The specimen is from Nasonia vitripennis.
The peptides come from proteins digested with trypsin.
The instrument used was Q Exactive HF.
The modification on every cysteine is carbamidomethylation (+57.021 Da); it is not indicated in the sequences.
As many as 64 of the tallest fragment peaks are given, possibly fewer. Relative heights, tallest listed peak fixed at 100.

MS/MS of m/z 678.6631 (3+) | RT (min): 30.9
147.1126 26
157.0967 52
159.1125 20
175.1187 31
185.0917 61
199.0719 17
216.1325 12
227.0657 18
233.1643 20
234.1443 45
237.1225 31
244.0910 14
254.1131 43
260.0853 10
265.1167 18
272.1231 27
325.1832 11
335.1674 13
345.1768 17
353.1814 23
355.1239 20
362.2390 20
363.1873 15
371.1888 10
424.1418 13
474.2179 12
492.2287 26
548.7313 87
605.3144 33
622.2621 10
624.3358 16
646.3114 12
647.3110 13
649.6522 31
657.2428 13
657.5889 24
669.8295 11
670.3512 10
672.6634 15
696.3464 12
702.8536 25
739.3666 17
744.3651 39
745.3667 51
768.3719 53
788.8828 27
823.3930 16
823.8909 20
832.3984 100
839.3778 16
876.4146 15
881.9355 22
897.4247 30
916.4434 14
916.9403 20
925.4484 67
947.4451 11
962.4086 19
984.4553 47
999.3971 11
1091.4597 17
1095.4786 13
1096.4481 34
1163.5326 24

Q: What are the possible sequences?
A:
1. SPSVSGDLKSEAHDFDKSK [very high, 99%]

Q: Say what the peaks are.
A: y1 147.1126, y2 234.1443, y3 362.2390, y5 624.3358, y6 739.3666, y7 876.4146, y8 947.4451, y10 1163.5326, y11^2 646.3114, y12^2 702.8536, y14^2 788.8828, y15^2 832.3984, y16^2 881.9355, y17^2 925.4484, y18^3 649.6522, b2 185.0917, b3 272.1231, b4 371.1888, y2-18 216.1325, y15-18^2 823.3930, y15-17^2 823.8909, y17-18^2 916.4434, y17-17^2 916.9403, b3-18 254.1131, b4-18 353.1814, a2 157.0967, p-18^3 672.6634, internal SGD 260.0853, internal KSE 345.1768